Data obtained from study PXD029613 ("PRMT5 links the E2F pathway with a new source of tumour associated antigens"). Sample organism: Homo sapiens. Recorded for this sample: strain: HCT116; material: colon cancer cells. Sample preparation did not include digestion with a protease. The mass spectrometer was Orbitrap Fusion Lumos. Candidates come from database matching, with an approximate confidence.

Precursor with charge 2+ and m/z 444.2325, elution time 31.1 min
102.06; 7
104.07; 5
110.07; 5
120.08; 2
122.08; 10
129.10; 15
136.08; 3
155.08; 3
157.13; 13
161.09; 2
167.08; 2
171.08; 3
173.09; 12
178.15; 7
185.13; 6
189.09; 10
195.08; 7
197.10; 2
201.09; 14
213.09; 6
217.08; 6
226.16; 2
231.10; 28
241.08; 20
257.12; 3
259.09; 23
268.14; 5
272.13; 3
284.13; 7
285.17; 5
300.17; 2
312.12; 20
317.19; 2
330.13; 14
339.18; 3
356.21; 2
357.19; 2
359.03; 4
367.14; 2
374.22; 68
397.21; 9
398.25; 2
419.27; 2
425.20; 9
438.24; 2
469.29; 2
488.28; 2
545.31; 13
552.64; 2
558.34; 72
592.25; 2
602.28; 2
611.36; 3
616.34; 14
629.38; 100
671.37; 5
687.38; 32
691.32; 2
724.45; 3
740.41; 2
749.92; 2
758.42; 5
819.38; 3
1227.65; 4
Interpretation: EEALAGRAA
Match probability: 99%
Modified residues: none; Elemental formula: C36H62N12O14; Theoretical neutral mass: 886.4508 Da; Matched intensity: 66%; Bond coverage: 6 of 8; Protein: Centrosomal protein CCDC61 (CCDC61, Q9Y6R9); Species: Homo sapiens; Observed mass: 886.450 Da
Peaks accounted for:
  161.09 y2
  317.19 y3
  374.22 y4
  558.34 y6
  629.38 y7
  758.42 y8
  259.09 b2
  330.13 b3
  300.17 y3-17
  356.21 y4-18
  357.19 y4-17
  740.41 y8-18
  241.08 b2-18
  312.12 b3-18
  425.20 b4-18
  102.06 a1
  231.10 a2
  157.13 AL-28 internal
  173.09 EA-28 internal
  185.13 AL internal
  201.09 EA internal
  285.17 AGR internal
  398.25 LAGR internal